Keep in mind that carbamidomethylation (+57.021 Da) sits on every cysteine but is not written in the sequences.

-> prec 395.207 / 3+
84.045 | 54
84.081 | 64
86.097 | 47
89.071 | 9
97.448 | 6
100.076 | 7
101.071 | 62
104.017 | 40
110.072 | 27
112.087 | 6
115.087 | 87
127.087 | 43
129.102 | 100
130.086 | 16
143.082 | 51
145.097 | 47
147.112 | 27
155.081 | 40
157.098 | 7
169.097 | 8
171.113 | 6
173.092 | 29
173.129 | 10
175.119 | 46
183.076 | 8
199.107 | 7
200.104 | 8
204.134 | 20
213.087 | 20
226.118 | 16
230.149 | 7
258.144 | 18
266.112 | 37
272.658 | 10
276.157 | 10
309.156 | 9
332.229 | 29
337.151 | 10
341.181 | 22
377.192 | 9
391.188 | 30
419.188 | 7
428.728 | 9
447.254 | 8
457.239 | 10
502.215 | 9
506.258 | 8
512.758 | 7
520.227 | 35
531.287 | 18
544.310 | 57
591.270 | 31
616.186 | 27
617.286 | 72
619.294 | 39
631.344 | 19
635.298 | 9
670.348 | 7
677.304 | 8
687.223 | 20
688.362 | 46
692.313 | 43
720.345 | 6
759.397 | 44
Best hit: AAQGPAGSPDKGK, confident
Modified residues: none | Chemical formula: C49H82N16O18 | Monoisotopic mass: 1182.5993 Da | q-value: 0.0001 | Protein: SRC kinase signaling inhibitor 1 (Srcin1, Q9QWI6) | Protein positions: 1178-1190
Peak assignments:
- 147.11: y(1)
- 204.13: y(2)
- 332.23: y(3)
- 447.25: y(4)
- 544.31: y(5)
- 272.66: y(5) 2+
- 631.34: y(6)
- 688.36: y(7)
- 759.40: y(8)
- 428.73: y(9) 2+
- 457.24: y(10) 2+
- 143.08: b(2)
- 129.10: y(1)-H2O
- 130.09: y(1)-NH3
- 670.35: y(7)-H2O
- 512.76: y(11)-NH3 2+
- 115.09: a(2)
- 226.12: int(GPA)
- 341.18: int(PDK)
- 84.05: Q-NH3 immonium
- 84.08: K-NH3 immonium
- 101.07: Q immonium

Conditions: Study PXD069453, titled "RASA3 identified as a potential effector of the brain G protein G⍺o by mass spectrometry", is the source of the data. The sample material stems from Mus musculus. Whole brain lysate pretreated with GDP or GTPγS; anti-Gαo or control IgG crosslinked-bead IP; short SDS-PAGE gel plug, in-gel trypsin digestion; nanoACQUITY UPLC C18, Q Exactive Plus DDA HCD. Sample details: material: whole brain lysate immunoprecipitate; treatment: anti-Gαo IP, GTPγS; dose: 100 µM nucleotide; extract: gel plug in-gel tryptic digest. Proteins were cut into peptides with trypsin. Measurements were performed with Q Exactive Plus as the instrument.